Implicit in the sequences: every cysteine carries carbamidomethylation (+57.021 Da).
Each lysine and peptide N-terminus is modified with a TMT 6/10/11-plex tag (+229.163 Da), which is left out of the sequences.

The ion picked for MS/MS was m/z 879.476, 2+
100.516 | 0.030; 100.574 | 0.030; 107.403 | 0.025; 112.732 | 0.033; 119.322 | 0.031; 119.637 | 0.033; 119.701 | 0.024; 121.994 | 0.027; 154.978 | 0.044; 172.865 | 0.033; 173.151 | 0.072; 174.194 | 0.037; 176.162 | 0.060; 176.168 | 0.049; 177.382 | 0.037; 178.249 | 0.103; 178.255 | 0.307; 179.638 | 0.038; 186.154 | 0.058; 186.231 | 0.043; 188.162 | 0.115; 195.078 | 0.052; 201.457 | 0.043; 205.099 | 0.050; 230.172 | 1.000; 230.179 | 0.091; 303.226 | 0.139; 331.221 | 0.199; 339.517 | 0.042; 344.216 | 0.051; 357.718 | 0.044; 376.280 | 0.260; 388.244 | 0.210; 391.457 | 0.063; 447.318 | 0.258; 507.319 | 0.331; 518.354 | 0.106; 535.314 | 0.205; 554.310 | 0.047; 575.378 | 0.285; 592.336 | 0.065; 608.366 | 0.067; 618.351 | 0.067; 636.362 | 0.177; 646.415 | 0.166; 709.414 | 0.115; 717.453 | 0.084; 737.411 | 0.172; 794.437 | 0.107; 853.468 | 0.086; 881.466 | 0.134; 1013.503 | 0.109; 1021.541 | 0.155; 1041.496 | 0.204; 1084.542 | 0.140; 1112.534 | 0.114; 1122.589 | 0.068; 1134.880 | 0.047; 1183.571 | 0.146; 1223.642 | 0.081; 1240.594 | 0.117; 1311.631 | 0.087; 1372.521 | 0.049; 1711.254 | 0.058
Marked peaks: y1 at 376.28 | y2 at 447.32 | y3 at 518.35 | y4 at 575.38 | y5 at 646.42 | y6 at 717.45 | y9 at 1021.54 | y10 at 1122.59 | y11 at 1223.64 | b1 at 331.22 | b2 at 388.24 | b3 at 535.31 | b4 at 636.36 | b5 at 737.41 | b6 at 794.44 | b7 at 881.47 | b8 at 1041.50 | b9 at 1112.53 | b10 at 1183.57 | b11 at 1240.59 | b12 at 1311.63 | b4-H2O at 618.35 | a1 at 303.23 | a3 at 507.32 | a4 at 608.37 | a5 at 709.41 | a7 at 853.47 | a8 at 1013.50 | a9 at 1084.54 | internal GF at 205.10 | tag ion at 230.17
Top hit: TGFTTGSCAAGAAK
Match confidence: confident, 99%
Modified residues: only the fixed ones; Chemical formula: C69[13C]8H126N18[15N]2O24S; Theoretical neutral mass: 1756.9184 Da; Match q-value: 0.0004; From protein: Cobalt-precorrin-5B C(1)-methyltransferase (cbiD, Q24Q31); Taxon: Desulfitobacterium hafniense; Neutral mass: 1756.937 Da; Residues the ladder does not order: none

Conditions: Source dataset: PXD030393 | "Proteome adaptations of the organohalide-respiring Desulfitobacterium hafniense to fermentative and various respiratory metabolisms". organism=Desulfitobacterium hafniense DCB-2. Experimental condition: strain: DCB-2; material: cells; extract: OFF-Gel peptide fraction; fraction: 12. Protease: trypsin. Spectra from Orbitrap Fusion Lumos, fragmentation method HCD.